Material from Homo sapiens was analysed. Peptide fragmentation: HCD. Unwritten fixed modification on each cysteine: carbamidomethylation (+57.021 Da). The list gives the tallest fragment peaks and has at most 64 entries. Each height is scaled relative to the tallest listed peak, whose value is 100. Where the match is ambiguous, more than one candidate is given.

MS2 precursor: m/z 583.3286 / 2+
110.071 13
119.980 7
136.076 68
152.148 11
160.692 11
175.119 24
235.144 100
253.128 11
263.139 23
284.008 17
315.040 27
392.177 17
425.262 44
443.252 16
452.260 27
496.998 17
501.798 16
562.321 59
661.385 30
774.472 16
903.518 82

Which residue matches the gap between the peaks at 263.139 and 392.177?
The distance between the peaks is 129.038, which fits the residue mass of glutamate (E), 129.043.

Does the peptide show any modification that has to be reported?
None to report.

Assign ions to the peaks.
175.119 (y1); 425.262 (y3); 562.321 (y4); 661.385 (y5); 774.472 (y6); 903.518 (y7); 452.260 (y7^2); 501.798 (y8^2); 263.139 (b2); 392.177 (b3); 443.252 (y7-18^2); 235.144 (a2); 110.071 (Imm-H); 136.076 (Imm-Y)

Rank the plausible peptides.
YVELVHHIR
Match probability: 0.99
Other contenders: n/a

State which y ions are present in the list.
y1, y3, y4, y5, y6, y7 and y8.

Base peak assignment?
The signal at m/z 235.144 corresponds to a2, namely the first 2 residues (YV), charge 1+, minus CO.

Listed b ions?
b2 and b3.